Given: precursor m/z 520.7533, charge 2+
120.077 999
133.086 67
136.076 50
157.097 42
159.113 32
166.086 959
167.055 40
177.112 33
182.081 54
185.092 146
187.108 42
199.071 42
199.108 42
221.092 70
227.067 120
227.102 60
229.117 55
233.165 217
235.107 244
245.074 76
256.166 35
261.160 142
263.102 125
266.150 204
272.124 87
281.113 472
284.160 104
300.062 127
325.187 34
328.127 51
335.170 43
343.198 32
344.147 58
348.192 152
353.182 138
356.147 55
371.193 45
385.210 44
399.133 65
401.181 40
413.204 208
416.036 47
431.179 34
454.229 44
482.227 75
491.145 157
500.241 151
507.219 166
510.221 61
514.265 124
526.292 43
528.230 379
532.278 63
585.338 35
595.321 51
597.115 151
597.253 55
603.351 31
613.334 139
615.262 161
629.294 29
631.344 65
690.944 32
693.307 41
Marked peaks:
ion	m/z
y1 +F	166.09
y2 +D	281.11
y6	693.31
b2 +IF	261.16
b3 +S	348.19
b5 +PS	532.28
b6 +V	631.34
y2-H2O	263.10
b5-H2O	514.27
b6-H2O	613.33
a2	233.17
a6	603.35
PSV-H2O internal	266.15
SPS internal	272.12
PSV internal	284.16
VED internal	344.15
SPSV internal	371.19
PSVE internal	413.20
SVED internal	431.18
PSVED internal	528.23
Assignment: IFSPSVEDF [very high, 99%]
Modified residues: none | Chemical formula: C49H69N9O16 | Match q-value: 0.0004 | Taxon: Homo sapiens | Observed mass: 1039.492 Da

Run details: This one is from Homo sapiens. Conditions of this sample: strain: C1R.B*35:01; material: B-lymphoblastoid cells; genotype: transfected with HLA-B*35:01; treatment: uninfected; extract: HLA class I peptides immunopurified with W6/32 antibody; fraction: pool 5. There was no protease digestion in this experiment. The instrument used was Q Exactive.